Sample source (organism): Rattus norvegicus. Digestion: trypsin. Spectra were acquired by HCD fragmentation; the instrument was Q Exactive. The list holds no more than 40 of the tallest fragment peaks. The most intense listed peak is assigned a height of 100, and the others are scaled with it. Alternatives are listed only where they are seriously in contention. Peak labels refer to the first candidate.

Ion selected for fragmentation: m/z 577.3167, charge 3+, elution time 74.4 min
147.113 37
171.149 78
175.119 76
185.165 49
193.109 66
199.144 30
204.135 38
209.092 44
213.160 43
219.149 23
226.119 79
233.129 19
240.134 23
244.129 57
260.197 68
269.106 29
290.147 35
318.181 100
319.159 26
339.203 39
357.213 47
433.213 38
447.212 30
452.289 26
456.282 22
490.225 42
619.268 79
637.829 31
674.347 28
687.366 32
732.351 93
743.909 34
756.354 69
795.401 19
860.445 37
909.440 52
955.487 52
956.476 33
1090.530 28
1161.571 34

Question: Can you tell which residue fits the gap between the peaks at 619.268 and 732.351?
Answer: The gap is 113.083, which matches leucine or isoleucine (L/I), residue mass 113.084.

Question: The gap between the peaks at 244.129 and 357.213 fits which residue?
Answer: Gap 113.084: leucine or isoleucine (L/I), residue mass 113.084.

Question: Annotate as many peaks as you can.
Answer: 175.119: y1; 185.165: int LV-CO; 213.160: int LV; 226.119: b2-H2O; 244.129: b2; 290.147: y2; 339.203: b3-H2O; 357.213: b3; 456.282: b4; 490.225: y4; 619.268: y5; 637.829: y11++; 687.366: y12++; 732.351: y6; 743.909: y13++; 860.445: y7; 1090.530: y9; 1161.571: y10

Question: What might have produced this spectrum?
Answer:
* DKLVLATEKLEAEDR (99%)

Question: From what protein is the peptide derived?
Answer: Angiotensinogen (Agt, P01015), residues 77 to 91.

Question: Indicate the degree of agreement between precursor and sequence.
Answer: A theoretical m/z of 577.3159 puts the error at +1.4 ppm.